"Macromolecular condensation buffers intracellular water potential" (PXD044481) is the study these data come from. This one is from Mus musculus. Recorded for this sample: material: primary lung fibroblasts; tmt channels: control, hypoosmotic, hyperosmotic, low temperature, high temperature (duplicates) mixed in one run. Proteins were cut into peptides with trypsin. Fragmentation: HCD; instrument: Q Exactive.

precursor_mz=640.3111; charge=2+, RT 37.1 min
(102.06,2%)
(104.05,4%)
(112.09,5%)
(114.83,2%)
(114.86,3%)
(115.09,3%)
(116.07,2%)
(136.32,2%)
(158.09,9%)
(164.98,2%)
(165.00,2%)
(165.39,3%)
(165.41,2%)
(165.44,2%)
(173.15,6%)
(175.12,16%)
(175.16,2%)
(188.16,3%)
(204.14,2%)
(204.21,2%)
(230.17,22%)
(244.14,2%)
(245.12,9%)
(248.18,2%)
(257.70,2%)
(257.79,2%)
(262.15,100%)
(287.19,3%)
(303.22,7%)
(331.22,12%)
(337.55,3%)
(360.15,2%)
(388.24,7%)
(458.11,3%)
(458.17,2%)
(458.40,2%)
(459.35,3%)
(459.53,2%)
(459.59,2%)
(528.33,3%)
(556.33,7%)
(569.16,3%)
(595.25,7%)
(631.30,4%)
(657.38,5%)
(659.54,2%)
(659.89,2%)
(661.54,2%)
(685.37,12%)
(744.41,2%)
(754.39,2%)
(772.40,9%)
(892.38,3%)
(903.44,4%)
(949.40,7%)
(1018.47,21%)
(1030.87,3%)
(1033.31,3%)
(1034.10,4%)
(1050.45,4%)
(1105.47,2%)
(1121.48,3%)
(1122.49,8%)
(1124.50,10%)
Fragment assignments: 175.12: y1, 262.15: y2, 595.25: y5, 892.38: y8, 949.40: y9, 331.22: b1, 388.24: b2, 556.33: b4, 685.37: b5, 772.40: b6, 903.44: b7, 1018.47: b8, 158.09: y1-NH3, 244.14: y2-H2O, 245.12: y2-NH3, 360.15: y3-NH3, 754.39: b6-H2O, 303.22: a1, 528.33: a4, 657.38: a5, 744.41: a6, 631.30: parent-H2O 2+, 102.06: Imm-E, 104.05: Imm-M, 112.09: Imm-R-NH3, 230.17: intact tag
Leading candidate: [TMT6plex]-TGPAESMDSR (99%)
Theoretical neutral mass: 1278.6077 Da
Matched intensity: 72%
Bonds covered: 8 of 9
Taxon: Mus musculus
Precursor neutral mass: 1278.608 Da